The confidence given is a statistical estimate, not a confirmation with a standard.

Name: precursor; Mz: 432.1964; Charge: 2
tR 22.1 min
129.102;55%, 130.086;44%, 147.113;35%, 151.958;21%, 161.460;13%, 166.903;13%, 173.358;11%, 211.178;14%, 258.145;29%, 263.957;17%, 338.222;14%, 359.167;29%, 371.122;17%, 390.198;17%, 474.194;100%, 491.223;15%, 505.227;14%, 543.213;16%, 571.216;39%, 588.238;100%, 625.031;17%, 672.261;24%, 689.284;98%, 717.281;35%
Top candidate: RSDDNEK (confident, 98%)
PTMs: none
Cleavages seen: 4 of 6
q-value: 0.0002
Source protein: Adenylate kinase 2, mitochondrial (AK2, P54819)
Organism: Homo sapiens
Order not shown by the fragments: R1-D3
Fragment ions:
129.102;55% y1-H2O, 130.086;44% y1-NH3, 147.113;35% y1, 151.958;21% unknown, 161.460;13% unknown, 166.903;13% unknown, 173.358;11% unknown, 211.178;14% unknown, 258.145;29% y2-H2O, 263.957;17% unknown, 338.222;14% unknown, 359.167;29% b3, 371.122;17% unknown, 390.198;17% y3, 474.194;100% b4, 491.223;15% unknown, 505.227;14% y4, 543.213;16% unknown, 571.216;39% b5-NH3, 588.238;100% b5, 625.031;17% unknown, 672.261;24% unknown, 689.284;98% a6, 717.281;35% b6

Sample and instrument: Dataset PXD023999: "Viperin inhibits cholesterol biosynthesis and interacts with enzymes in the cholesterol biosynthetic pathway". The sample comes from Homo sapiens. Conditions of this sample: strain: HEK293T; material: cells; genotype: 3x-FLAG empty vector; treatment: anti-FLAG pull-down; extract: anti-FLAG immunoprecipitation. Enzyme used for proteolysis: trypsin. Precursors were fragmented using HCD; instrument: Orbitrap Fusion.